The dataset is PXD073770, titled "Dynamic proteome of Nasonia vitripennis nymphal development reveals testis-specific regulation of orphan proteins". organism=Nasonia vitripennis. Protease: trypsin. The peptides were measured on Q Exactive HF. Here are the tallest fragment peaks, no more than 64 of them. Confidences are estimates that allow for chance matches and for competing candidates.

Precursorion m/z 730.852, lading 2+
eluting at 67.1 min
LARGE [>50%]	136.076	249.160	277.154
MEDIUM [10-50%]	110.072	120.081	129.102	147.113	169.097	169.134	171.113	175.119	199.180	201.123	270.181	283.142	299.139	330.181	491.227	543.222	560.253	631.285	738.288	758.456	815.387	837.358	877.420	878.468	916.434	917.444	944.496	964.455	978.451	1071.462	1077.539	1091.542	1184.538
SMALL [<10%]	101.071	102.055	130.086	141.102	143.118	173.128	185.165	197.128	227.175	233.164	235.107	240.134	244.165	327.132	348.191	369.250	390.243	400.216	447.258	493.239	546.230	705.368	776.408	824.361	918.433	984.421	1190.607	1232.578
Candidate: IYLSFVAC(cam)P(ox)C(cam)SK
ID confidence: very weak, 25%
Alternatives: anything else (moderate, 75%)
Observed mass: 1459.689 Da
Labelled peaks: 147.113 -> y1 +K, 738.288 -> y6, 837.358 -> y7 +V, 984.421 -> y8 +F, 1071.462 -> y9 +S, 1184.538 -> y10 +L, 277.154 -> b2 +IY, 390.243 -> b3 +L, 129.102 -> y1-H2O, 130.086 -> y1-NH3, 249.160 -> a2, 330.181 -> internal LSF-H2O, 348.191 -> internal LSF, 447.258 -> internal LSFV, 120.081 -> Imm-F, 136.076 -> Imm-Y